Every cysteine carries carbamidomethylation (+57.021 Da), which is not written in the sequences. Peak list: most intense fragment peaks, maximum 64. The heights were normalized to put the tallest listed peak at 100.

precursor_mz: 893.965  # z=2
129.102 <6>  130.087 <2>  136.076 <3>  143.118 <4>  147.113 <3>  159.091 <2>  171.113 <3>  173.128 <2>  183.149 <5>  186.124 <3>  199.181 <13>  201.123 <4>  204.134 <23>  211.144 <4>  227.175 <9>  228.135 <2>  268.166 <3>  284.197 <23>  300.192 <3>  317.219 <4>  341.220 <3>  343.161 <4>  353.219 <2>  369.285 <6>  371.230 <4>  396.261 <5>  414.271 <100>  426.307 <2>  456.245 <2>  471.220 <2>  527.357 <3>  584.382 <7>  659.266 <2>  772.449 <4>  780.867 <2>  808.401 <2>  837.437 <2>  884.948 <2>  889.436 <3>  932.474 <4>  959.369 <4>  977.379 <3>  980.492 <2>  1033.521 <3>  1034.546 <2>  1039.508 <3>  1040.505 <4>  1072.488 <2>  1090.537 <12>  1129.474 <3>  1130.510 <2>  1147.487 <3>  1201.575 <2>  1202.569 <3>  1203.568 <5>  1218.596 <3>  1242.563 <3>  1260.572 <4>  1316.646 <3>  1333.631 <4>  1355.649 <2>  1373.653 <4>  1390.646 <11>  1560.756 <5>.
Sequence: ILGLGDQGTCGMGIPIGK
Estimated confidence: 99%
Mods: only the fixed ones
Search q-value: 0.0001
Source protein: Malic enzyme (PSYICH_LOCUS2304, A0A9P0CJJ4)
Protein positions: 226-243
Species: Psylliodes chrysocephalus
Measured neutral mass: 1785.915 Da
Residues whose order the peaks leave open: G11-M12
Fragment matches: 129.102 -> y1-H2O | 130.087 -> y1-NH3 | 143.118 -> LG-CO internal | 147.113 -> y1 | 171.113 -> LG internal | 183.149 -> IP-CO internal | 186.124 -> y2-H2O | 199.181 -> a2 | 204.134 -> y2 | 211.144 -> IP internal | 227.175 -> b2 | 228.135 -> GLG internal | 268.166 -> GIP internal | 284.197 -> b3 | 300.192 -> y3-NH3 | 317.219 -> y3 | 341.220 -> LGLG internal | 343.161 -> GLGD internal | 396.261 -> y4-H2O | 414.271 -> y4 | 527.357 -> y5 | 584.382 -> y6 | 772.449 -> y8 | 780.867 -> y16++ | 884.948 -> precursor-H2O++ | 932.474 -> y9 | 1033.521 -> y10 | 1090.537 -> y11 | 1201.575 -> y12-NH3 | 1202.569 -> y12-NH3 isotope | 1203.568 -> b12 | 1218.596 -> y12 | 1242.563 -> b13-H2O | 1260.572 -> b13 | 1333.631 -> y13 | 1355.649 -> b14-H2O | 1373.653 -> b14 | 1390.646 -> y14 | 1560.756 -> y16

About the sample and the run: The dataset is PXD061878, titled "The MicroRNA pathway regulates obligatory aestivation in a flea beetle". The sample was prepared from Psylliodes chrysocephalus. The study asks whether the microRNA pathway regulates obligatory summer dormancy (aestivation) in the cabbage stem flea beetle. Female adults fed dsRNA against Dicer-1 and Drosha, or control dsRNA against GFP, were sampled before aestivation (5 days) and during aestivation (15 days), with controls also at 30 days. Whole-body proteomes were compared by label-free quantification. Protease for the digest: trypsin. Mass spectrometer: Q Exactive. Fragmentation method: HCD.